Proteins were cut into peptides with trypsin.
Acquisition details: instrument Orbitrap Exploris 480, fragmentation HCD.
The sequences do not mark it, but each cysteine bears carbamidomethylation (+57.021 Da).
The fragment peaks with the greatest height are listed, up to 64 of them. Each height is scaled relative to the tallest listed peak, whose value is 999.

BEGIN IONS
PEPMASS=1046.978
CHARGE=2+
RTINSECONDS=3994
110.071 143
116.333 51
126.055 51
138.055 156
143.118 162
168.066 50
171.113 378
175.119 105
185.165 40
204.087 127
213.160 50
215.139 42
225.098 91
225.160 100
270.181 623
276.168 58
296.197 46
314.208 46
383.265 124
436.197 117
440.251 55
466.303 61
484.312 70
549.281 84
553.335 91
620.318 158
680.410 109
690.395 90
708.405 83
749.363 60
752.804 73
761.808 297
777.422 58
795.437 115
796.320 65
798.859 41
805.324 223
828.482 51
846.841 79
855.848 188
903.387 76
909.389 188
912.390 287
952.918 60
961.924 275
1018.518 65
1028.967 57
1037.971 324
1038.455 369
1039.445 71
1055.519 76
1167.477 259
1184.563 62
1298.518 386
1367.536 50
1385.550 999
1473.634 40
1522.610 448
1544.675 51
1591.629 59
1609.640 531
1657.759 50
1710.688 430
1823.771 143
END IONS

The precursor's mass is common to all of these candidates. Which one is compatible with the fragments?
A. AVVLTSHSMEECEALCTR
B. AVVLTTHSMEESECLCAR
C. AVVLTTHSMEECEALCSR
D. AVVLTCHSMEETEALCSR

A, which is AVVLTSHSMEECEALCTR.

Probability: 0.99
Fragment matches:
| m/z | ion |
|---|---|
| 110.07 | imm H |
| 143.12 | a2 |
| 171.11 | b2 |
| 175.12 | y1 |
| 185.17 | internal VL-CO |
| 213.16 | internal VL |
| 215.14 | internal LT |
| 225.10 | internal SH |
| 270.18 | b3 |
| 276.17 | y2 |
| 296.20 | internal VLT-H2O |
| 314.21 | internal VLT |
| 383.27 | b4 |
| 436.20 | y3 |
| 466.30 | b5-H2O |
| 484.31 | b5 |
| 549.28 | y4 |
| 553.34 | b6-H2O |
| 620.32 | y5 |
| 680.41 | a7 |
| 690.40 | b7-H2O |
| 708.41 | b7 |
| 749.36 | y6 |
| 752.80 | y12-H2O++ |
| 761.81 | y12++ |
| 777.42 | b8-H2O |
| 795.44 | b8 |
| 796.32 | y13-H2O++ |
| 805.32 | y13++ |
| 846.84 | y14-H2O++ |
| 855.85 | y14++ |
| 903.39 | y15-H2O++ |
| 909.39 | y7 |
| 912.39 | y15++ |
| 952.92 | y16-H2O++ |
| 961.92 | y16++ |
| 1037.97 | prec-H2O++ |
| 1038.46 | prec-NH3++ |
| 1055.52 | b10 |
| 1167.48 | y9 |
| 1184.56 | b11 |
| 1298.52 | y10 |
| 1367.54 | y11-H2O |
| 1385.55 | y11 |
| 1473.63 | b13 |
| 1522.61 | y12 |
| 1544.68 | b14 |
| 1591.63 | y13-H2O |
| 1609.64 | y13 |
| 1657.76 | b15 |
| 1710.69 | y14 |
| 1823.77 | y15 |